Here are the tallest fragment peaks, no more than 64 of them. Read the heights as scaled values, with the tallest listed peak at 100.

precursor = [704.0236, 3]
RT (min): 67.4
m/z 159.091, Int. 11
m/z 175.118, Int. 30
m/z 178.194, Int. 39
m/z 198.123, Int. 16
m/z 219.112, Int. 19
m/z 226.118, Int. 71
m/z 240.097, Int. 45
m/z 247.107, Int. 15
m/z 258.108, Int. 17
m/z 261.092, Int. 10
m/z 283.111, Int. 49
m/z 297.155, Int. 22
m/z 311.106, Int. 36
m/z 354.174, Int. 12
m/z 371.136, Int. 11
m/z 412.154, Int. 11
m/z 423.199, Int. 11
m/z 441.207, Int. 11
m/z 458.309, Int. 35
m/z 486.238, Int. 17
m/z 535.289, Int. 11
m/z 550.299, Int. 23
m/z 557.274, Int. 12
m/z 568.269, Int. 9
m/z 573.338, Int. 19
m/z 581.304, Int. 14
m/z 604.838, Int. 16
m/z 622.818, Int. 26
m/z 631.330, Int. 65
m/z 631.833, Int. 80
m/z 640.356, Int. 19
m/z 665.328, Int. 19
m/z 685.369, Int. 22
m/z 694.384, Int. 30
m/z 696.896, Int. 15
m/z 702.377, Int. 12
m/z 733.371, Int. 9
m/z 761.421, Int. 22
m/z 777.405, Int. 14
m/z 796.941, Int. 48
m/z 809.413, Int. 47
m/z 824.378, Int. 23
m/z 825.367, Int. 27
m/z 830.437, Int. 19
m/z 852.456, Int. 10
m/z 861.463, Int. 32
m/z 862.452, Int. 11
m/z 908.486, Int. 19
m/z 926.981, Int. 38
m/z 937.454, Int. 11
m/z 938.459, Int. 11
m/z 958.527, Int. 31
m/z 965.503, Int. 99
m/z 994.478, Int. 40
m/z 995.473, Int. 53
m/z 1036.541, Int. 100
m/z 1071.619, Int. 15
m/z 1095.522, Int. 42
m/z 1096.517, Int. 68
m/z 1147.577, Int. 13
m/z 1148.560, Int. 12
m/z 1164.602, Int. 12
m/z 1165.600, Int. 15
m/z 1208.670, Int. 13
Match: EQMEAEIAHLKQEN(+0.98)GILR (99%)
Chemical formula: C89H148N26O31S
Calculated mass: 2109.0525 Da
Intensity explained: 26%
Cleavages seen: 14 of 17
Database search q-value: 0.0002
Taxon: Homo sapiens
Measured neutral mass: 2109.049 Da
Identified fragments:
y_1+: 175.118
b_2-H2O+: 240.097
b_2+: 258.108
b_3-H2O+: 371.136
y_4+: 458.309
y_5+: 573.338
y_10++: 604.838
y_11++: 640.356
y_12++: 696.896
y_6+: 702.377
y_13++: 761.421
y_14++: 796.941
y_7+: 830.437
y_15-H2O++: 852.456
y_15++: 861.463
y_16++: 926.981
y_8+: 958.527
y_9+: 1071.619
y_10+: 1208.670

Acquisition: The sample was taken from Homo sapiens. Recorded for this sample: material: retinal pigment epithelium, organelle-enriched fraction; clinical group: early AMD (Minnesota Grading System stage 2). Protease: trypsin. Instrument: Orbitrap Fusion Lumos.